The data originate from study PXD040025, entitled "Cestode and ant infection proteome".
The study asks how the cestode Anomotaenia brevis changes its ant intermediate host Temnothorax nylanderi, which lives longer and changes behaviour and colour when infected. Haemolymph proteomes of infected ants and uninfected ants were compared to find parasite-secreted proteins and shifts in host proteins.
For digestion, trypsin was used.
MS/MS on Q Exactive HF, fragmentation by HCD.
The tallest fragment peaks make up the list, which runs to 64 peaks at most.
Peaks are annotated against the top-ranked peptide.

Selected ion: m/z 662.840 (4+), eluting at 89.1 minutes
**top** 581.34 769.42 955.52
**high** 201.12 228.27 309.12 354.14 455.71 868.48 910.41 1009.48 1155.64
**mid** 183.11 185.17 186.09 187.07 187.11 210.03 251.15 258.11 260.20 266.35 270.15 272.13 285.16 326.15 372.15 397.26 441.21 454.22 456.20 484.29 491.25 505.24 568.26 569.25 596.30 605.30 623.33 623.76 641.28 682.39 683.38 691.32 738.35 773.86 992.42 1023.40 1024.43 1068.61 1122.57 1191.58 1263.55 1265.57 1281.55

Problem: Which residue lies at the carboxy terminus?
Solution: It is lysine (K).

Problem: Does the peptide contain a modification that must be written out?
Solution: No modification to report.

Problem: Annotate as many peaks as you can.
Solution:
- 260.20: y(2) +LK
- 397.26: y(3) +H
- 484.29: y(4) +S
- 581.34: y(5) +P
- 682.39: y(6) +T
- 769.42: y(7) +S
- 868.48: y(8) +V
- 955.52: y(9) +S
- 1068.61: y(10) +L
- 1155.64: y(11) +S
- 187.07: b(2) +EG
- 258.11: b(3) +A
- 372.15: b(4) +N
- 1281.55: b(13)
- 641.28: b(13)++
- 354.14: b(4)-H2O
- 992.42: b(10)-H2O
- 1263.55: b(13)-H2O
- 738.35: b(15)-H2O++
- 183.11: IS-H2O internal
- 186.09: AN internal
- 187.11: SV internal
- 201.12: IS internal
- 251.15: HL internal
- 272.13: VGD internal

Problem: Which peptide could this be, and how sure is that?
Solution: EGANPGFHEAVGDVISLSVSTPSHLK, 99%

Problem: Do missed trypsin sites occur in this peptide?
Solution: None present.

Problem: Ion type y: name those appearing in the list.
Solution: y2, y3, y4, y5, y6, y7, y8, y9, y10 and y11.

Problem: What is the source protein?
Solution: DNA-directed RNA polymerase subunit (LOC112454564, A0A6J1PRB1, Temnothorax curvispinosus), residues 402 to 427; number of other genes with the same peptide: 1.

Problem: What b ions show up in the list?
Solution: b2, b3, b4 and b13.